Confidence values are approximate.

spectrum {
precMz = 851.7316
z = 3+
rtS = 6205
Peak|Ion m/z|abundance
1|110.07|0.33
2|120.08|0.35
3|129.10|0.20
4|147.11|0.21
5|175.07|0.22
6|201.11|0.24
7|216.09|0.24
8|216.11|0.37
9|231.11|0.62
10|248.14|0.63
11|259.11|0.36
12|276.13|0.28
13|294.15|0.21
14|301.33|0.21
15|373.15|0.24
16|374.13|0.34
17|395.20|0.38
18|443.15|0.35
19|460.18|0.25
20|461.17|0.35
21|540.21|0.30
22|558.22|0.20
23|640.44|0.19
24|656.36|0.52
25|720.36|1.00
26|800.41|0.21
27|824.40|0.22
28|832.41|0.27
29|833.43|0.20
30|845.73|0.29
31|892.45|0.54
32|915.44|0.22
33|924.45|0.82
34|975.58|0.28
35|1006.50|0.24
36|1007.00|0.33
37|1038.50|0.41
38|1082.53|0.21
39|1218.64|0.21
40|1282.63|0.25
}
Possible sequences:
1. QFDSPMPSPFHGGSFTLPLDTM(ox)K (confidence 90%)
Formula: C115H169N27O35S2 | Calculated mass: 2552.1716 Da | Matched intensity: 73% | Backbone bonds with an ion: 9 of 22 | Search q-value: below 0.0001 | Protein's organism: Mus musculus | Observed mass: 2552.173 Da | Order not shown by the fragments: Q1-F2, D3-S4, P5-M6, P7-S8, P9-H11, G12-L17, P18-D20
Peak assignments: imm. H (110.07); imm. F (120.08); y1-18 (129.10); y1 (147.11); a2 (248.14); b2-17 (259.11); b2 (276.13); y2 (294.15); b3-18 (373.15); b3-17 (374.13); y3 (395.20); b4-18 (460.18); b4-17 (461.17); b5-17 (558.22); y6-64 (656.36); y6 (720.36); y15-64(2+) (800.41); y15(2+) (832.41); p-18(3+) (845.73); y17-64(2+) (892.45); y17-18(2+) (915.44); y17(2+) (924.45); y19-64(2+) (1006.50); y19-64(2+) isotope (1007.00); y19(2+) (1038.50); y12-64 (1218.64); y12 (1282.63)

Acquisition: The sample comes from Mus musculus. Conditions of this sample: strain: C57BL/10J; extract: SDS lysate, MED FASP LysC and trypsin digest. Proteolysis was carried out with trypsin. Mass spectrometer: Q Exactive HF. Fragmentation method: HCD.